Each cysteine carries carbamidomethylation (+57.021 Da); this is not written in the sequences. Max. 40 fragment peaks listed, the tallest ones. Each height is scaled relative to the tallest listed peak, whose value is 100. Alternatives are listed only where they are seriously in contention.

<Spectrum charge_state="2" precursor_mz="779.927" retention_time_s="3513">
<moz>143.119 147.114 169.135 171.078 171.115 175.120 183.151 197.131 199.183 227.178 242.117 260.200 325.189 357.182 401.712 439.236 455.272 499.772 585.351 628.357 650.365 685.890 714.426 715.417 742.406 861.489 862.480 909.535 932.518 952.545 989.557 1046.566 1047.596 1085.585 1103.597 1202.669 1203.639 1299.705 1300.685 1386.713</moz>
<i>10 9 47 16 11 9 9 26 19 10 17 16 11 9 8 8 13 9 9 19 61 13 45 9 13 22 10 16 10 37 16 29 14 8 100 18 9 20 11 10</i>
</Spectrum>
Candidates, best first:
* STAPVGGGAFPTIVER (99%)
PTMs: none
Formula: C69H111N19O22
Intensity explained: 64%
Backbone bonds with an ion: 10 of 15
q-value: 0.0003
From protein: Protein disulfide-isomerase A6 (PDIA6, Q15084)
Species: Homo sapiens
Ions assigned:
* 1103.597 = y11
* 650.365 = y13++
* 169.135 = internal PV-CO
* 714.426 = y6
* 1046.566 = y10
* 197.131 = internal PV
* 861.489 = y7
* 1299.705 = y13
* 1202.669 = y12
* 242.117 = b3-H2O
* 171.078 = b2-H2O
* 989.557 = y9
* 685.890 = y14++
* 325.189 = internal APVG
* 932.518 = y8
* 175.120 = y1
* 357.182 = b4
* 1085.585 = y11-H2O
* 439.236 = internal PVGGGA

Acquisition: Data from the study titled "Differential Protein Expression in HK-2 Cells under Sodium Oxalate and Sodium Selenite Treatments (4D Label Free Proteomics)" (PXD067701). The sample is from Homo sapiens. Sample conditions: strain: HK-2; material: cells; treatment: sodium oxalate. Digestion was done with trypsin. Spectra were recorded on Q Exactive using HCD fragmentation.